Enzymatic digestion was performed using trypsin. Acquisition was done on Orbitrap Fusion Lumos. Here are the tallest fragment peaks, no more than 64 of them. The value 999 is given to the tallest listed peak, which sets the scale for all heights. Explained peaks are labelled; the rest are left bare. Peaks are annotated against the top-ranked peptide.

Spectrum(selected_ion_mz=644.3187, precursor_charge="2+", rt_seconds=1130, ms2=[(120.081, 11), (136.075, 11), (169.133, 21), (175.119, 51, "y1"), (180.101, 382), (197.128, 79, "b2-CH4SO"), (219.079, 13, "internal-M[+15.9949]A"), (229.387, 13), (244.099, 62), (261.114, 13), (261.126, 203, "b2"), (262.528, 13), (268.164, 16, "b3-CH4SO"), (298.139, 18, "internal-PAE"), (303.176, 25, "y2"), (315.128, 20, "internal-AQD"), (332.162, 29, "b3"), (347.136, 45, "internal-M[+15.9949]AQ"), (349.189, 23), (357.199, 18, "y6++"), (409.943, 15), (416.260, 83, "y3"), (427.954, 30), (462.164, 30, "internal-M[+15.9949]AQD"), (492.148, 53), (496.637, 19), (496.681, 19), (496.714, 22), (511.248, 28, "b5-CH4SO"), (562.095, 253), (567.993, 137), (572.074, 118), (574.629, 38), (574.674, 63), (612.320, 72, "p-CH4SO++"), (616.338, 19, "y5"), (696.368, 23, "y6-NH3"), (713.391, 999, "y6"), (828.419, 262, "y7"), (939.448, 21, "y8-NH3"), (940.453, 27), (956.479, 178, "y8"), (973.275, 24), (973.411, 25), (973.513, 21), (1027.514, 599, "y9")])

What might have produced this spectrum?
LM[+15.9949]AQDPAELQR
Certainty: 99%

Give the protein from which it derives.
Uncharacterized protein (SS50377_16867, V6LG06), residues 310 to 320 (not unique: other genes encoding it, 4).